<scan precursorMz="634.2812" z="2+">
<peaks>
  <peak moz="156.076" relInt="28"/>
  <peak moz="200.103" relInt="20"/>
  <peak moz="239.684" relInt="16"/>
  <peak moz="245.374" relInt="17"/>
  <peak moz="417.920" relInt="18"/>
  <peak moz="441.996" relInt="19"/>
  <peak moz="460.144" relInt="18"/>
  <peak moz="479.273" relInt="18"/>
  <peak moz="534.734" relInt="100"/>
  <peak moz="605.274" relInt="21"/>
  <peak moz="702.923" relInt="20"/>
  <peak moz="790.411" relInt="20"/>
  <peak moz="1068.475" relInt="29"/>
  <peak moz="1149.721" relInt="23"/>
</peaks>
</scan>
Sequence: AQPNHDPNTHH, 75%
Observed mass: 1266.548 Da
Ion assignments: 156.076 (y1); 200.103 (b2); 534.734 (y9 2+); 605.274 (y5); 1068.475 (y9)

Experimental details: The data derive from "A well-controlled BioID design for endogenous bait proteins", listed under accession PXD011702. The sample is from Homo sapiens. The proteins were cleaved with trypsin. The mass spectrometer used for acquisition was Q Exactive. Peaks come from MaxQuant's processed lists, in which most multiply charged fragments are given as 1+.